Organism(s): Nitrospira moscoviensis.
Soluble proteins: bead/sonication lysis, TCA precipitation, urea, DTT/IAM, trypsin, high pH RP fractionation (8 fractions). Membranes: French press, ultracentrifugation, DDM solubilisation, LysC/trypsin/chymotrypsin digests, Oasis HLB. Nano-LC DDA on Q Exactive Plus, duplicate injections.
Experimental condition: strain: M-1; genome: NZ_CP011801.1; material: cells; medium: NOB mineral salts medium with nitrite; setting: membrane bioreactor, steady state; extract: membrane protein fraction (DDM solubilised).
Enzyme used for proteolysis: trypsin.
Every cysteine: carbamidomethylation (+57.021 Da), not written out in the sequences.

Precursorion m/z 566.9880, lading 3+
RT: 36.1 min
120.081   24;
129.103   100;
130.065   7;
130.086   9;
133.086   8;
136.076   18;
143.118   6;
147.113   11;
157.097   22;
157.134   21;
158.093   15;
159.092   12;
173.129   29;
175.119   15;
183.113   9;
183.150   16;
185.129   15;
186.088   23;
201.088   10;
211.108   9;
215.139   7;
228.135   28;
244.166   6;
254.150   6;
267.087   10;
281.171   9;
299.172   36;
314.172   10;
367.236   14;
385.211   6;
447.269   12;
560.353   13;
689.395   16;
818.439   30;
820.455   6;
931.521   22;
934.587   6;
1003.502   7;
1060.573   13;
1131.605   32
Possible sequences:
* GVLNAIAEIEELSGRK	99%
Mods: none
Precursor mass error: +6.5 ppm
Share of listed intensity explained: 66%
Bond coverage: 9 of 15
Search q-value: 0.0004
Source protein: Methylaspartate mutase (NITMOv2_3302, A0A0K2GFF6)
Protein positions: 62-77
Species: Nitrospira moscoviensis
Neutral mass: 1697.942 Da
Explained peaks: 129.103 a2 | 299.172 int(LNA) | 1131.605 y10 | 818.439 y7 | 228.135 int(LN) | 186.088 int(NA) | 157.097 b2 | 931.521 y8 | 157.134 int(AI-CO) | 689.395 y6 | 185.129 int(AI) | 158.093 int(NA-CO) | 1060.573 y9 | 560.353 y5 | 447.269 y4 | 147.113 y1 | 314.172 int(IAE) | 201.088 int(AE) | 130.086 y1-NH3 | 385.211 int(AIAE)